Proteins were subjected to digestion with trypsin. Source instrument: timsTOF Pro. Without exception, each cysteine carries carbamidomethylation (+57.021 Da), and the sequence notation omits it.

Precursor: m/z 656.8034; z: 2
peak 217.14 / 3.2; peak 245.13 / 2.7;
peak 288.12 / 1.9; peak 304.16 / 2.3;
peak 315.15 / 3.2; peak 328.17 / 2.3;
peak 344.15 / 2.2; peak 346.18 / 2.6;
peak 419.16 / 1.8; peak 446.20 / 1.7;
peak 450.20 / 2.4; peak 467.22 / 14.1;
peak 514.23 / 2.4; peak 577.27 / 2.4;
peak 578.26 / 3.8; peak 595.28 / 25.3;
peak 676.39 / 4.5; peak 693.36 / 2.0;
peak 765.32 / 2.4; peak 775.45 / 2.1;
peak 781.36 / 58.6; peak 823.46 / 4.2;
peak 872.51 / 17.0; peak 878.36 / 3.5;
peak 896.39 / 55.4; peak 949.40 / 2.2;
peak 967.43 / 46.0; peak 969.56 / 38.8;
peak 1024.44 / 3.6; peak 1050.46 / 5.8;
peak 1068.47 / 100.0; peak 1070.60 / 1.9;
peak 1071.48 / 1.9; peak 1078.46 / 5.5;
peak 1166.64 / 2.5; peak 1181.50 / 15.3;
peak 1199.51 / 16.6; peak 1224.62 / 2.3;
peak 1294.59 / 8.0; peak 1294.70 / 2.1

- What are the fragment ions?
  304.16 = y2 +ER | 467.22 = y3 +Y | 595.28 = y4 +Q | 781.36 = y5 +W | 896.39 = y6 +D | 967.43 = y7 +A | 1068.47 = y8 +T | 1199.51 = y9 +M | 245.13 = b2 +LM | 346.18 = b3 +T | 450.20 = y3-NH3 | 577.27 = y4-H2O | 578.26 = y4-NH3 | 1050.46 = y8-H2O | 1181.50 = y9-H2O | 328.17 = b3-H2O | 514.23 = b5-H2O | 217.14 = a2 | 288.12 = internal-TAD | 315.15 = internal-WQ | 419.16 = internal-MTAD

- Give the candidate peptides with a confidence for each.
  LMTADWQYER (99%)
Probably mixed in: AGNTPPVTSDLLK (2+), giving 676.39 = y6 | 775.45 = y7 | 872.51 = y8 | 969.56 = y9 | 1070.60 = y10